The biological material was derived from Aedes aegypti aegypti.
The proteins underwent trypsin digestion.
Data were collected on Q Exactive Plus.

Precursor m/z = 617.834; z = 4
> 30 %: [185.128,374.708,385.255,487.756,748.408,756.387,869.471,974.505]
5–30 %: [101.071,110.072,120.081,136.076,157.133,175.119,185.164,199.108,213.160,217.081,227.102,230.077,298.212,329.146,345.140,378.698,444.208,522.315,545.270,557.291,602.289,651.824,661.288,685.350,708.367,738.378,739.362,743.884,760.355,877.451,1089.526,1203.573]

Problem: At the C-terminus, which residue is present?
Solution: R (arginine).

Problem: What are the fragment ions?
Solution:
- y1, 175.12
- y3, 385.26
- y4, 522.32
- y6, 748.41
- y6^2, 374.71
- y7, 877.45
- y8, 974.51
- y8^2, 487.76
- y9, 1089.53
- y9^2, 545.27
- y10, 1203.57
- y10^2, 602.29
- y11^2, 651.82
- y12^2, 708.37
- y13^2, 743.88
- b2, 217.08
- b3, 345.14
- b4, 444.21
- b5, 557.29
- b6, 685.35
- b7, 756.39
- b8, 869.47
- b7-H2O, 738.38
- b7-NH3, 739.36
- AL-CO internal, 157.13
- AL internal, 185.13
- VI-CO internal, 185.16
- PE-CO internal, 199.11
- VI internal, 213.16
- PE internal, 227.10
- ND internal, 230.08
- ALI internal, 298.21
- VND internal, 329.15
- Q immonium, 101.07
- H immonium, 110.07

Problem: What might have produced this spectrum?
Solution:
  TDQVIQALIALVNDPEPEHPLR: 0.99

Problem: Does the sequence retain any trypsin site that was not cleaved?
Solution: No site was missed.